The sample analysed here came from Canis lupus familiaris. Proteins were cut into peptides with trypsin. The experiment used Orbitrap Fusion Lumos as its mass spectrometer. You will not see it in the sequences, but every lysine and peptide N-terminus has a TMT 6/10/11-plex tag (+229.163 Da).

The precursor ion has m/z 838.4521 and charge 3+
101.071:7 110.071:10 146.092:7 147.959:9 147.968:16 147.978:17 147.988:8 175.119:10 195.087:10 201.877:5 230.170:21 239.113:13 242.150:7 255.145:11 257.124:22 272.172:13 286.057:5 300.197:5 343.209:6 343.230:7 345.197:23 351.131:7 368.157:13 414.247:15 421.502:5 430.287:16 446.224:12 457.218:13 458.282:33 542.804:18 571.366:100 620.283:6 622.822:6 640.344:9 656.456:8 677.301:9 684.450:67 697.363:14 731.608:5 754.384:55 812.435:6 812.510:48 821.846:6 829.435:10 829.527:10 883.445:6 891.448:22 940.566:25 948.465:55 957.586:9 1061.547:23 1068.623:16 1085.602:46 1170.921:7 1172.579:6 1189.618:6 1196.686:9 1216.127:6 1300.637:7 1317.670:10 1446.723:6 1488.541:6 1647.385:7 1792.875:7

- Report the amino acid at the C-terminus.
  R (arginine).

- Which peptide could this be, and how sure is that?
  DILLQQQQQQLGHGGPEAAPR
Posterior probability: 99%
Not ruled out: nothing close

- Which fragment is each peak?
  {"101.071": "imm Q", "110.071": "imm H", "175.119": "y1", "195.087": "internal GH", "230.170": "intact tag", "242.150": "internal LQ", "255.145": "y2-NH3", "257.124": "internal QQ", "272.172": "y2", "343.209": "y3", "345.197": "b1", "414.247": "y4", "430.287": "a2", "446.224": "y9^2", "458.282": "b2", "571.366": "b3", "640.344": "y6", "656.456": "a4", "684.450": "b4", "697.363": "y7", "754.384": "y8", "812.510": "b5", "891.448": "y9", "940.566": "b6", "948.465": "y10", "1061.547": "y11", "1068.623": "b7", "1172.579": "y12-NH3", "1189.618": "y12", "1196.686": "b8", "1300.637": "y13-NH3", "1317.670": "y13"}

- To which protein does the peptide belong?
  Interferon regulatory factor 2 binding protein 2 (IRF2BP2, A0A8I3MKJ4), residues 90 to 110.

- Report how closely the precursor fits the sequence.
  -0.2 ppm, based on a calculated m/z of 838.4523.

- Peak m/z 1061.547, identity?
  The peak at m/z 1061.547 is the ion y11, which here means the last 11 residues (LGHGGPEAAPR), charge 1+.